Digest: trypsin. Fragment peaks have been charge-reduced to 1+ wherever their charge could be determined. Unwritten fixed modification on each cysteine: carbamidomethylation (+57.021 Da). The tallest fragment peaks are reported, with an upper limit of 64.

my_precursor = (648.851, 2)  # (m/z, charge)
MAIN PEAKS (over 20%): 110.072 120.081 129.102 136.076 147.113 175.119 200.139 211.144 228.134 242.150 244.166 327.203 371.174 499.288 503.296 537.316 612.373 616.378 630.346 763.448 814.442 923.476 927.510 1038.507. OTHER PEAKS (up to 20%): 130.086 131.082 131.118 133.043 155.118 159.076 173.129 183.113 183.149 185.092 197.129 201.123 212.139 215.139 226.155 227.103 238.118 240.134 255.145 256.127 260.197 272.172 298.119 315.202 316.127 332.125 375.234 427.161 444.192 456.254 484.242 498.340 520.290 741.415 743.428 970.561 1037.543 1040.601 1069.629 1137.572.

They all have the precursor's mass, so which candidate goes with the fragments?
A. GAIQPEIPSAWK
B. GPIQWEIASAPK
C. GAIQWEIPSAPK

Result: C, GAIQWEIPSAPK. The number of matched b and y ions is 3 for A, 3 for B and 7 for C.

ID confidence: 99%
Peak labels:
  499.29 y5
  244.17 y2
  242.15 b3
  129.10 y1-H2O
  612.37 y6
  147.11 y1
  741.42 y7
  1037.54 y9-H2O
  238.12 internal PSA-H2O
  256.13 internal PSA
  315.20 y3
  130.09 y1-NH3
  226.16 y2-H2O